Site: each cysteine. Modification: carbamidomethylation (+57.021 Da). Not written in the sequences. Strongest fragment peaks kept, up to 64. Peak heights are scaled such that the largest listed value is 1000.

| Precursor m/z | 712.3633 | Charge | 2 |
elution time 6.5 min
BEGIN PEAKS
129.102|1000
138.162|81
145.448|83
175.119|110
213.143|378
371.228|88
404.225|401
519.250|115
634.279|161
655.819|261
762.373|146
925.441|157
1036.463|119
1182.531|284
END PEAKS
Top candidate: IKEQYKDDTQR, 99%
Elemental formula: C60H98N18O22
Calculated monoisotopic mass: 1422.7103 Da
Error: +1.2 ppm
Matched intensity: 54%
Bond coverage: 9 of 10
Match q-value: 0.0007
Measured neutral mass: 1422.712 Da
Order taken from the database: T9-Q10
Peaks accounted for: y1 175.119, b3 371.228, y3 404.225, y4 519.250, y5 634.279, y10^2+ 655.819, y6 762.373, y7 925.441, y8-17 1036.463, y9 1182.531

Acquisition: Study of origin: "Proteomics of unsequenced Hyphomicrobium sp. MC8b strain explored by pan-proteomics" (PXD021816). Organism of origin: Hyphomicrobium sp. MC8b. Digestion: trypsin. Mass spectrometer used: Q Exactive HF.